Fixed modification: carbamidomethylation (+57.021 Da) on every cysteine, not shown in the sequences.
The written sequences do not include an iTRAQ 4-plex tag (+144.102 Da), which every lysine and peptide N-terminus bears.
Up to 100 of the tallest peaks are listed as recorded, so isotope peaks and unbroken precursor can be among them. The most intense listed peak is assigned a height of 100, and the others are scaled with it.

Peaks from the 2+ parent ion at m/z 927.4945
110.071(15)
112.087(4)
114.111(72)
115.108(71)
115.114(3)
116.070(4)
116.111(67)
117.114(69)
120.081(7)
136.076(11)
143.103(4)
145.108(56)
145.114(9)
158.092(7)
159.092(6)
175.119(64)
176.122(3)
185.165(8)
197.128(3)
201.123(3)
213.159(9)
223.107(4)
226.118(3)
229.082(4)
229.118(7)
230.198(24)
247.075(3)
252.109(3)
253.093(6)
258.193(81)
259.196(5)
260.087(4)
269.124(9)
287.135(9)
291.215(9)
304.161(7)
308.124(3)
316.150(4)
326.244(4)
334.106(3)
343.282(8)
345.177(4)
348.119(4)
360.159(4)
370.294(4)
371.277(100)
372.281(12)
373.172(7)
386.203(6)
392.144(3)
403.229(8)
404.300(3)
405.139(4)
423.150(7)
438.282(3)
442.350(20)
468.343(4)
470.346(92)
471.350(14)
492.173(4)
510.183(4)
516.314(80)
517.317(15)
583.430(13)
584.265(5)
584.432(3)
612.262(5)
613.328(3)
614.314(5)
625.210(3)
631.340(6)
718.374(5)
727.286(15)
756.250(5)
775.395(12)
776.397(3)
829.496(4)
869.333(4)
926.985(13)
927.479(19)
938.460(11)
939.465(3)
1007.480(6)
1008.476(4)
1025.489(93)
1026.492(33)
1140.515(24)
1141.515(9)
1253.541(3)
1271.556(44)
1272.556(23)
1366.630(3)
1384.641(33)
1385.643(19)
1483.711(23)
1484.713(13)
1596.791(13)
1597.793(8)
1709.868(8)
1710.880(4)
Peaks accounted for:
175.119 → y(1)+
304.161 → y(2)+
403.229 → y(3)+
516.314 → y(4)+
631.340 → y(5)+
718.374 → y(6)+
775.395 → y(7)+
938.460 → y(8)+
1025.489 → y(9)+
1140.515 → y(10)+
1271.556 → y(11)+
1384.641 → y(12)+
1483.711 → y(13)+
1596.791 → y(14)+
258.193 → b(1)+
371.277 → b(2)+
470.346 → b(3)+
583.430 → b(4)+
829.496 → b(6)+
158.092 → y(1)-NH3+
287.135 → y(2)-NH3+
386.203 → y(3)-NH3+
613.328 → y(5)-H2O+
614.314 → y(5)-NH3+
1007.480 → y(9)-H2O+
1253.541 → y(11)-H2O+
1366.630 → y(12)-H2O+
230.198 → a(1)+
343.282 → a(2)+
442.350 → a(3)+
185.165 → int. IV-CO
201.123 → int. DL-CO
213.159 → int. IV
229.118 → int. DL
247.075 → int. MD
260.087 → int. GSD
308.124 → int. SYG
316.150 → int. SDL
326.244 → int. IVI
334.106 → int. MDS
360.159 → int. IMD
373.172 → int. GSDL
423.150 → int. DSYG
112.087 → immonium R-NH3
136.076 → immonium Y
145.108 → intact tag
114.111 → tag reporter
115.108 → tag reporter
115.114 → tag reporter
116.111 → tag reporter
117.114 → tag reporter
176.122 → y(1)+ 13C
259.196 → b(1)+ 13C
372.281 → b(2)+ 13C
471.350 → b(3)+ 13C
517.317 → y(4)+ 13C
584.432 → b(4)+ 13C
776.397 → y(7)+ 13C
939.465 → y(8)+ 13C
1008.476 → y(9)-H2O+ 13C
1026.492 → y(9)+ 13C
1141.515 → y(10)+ 13C
1272.556 → y(11)+ 13C
1385.643 → y(12)+ 13C
1484.713 → y(13)+ 13C
1597.793 → y(14)+ 13C
Proposed sequence: IIVIMDSYGSDLVER
How sure: very high
Mods: only the fixed ones | Formula: C79[13C]3H136N19[15N]O26S | Calculated monoisotopic mass: 1852.9726 Da | Precursor mass error: +1.0 ppm | Species: Mus musculus | Measured neutral mass: 1852.974 Da | Order not shown by the fragments: none

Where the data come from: The origin of the sample is Mus musculus. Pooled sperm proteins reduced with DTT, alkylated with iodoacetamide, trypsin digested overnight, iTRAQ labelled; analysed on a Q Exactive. Sample details: material: sperm; itraq mix: Cmtm4 knockout and wild type. The digestion used trypsin. What were the spectra measured on? Q Exactive.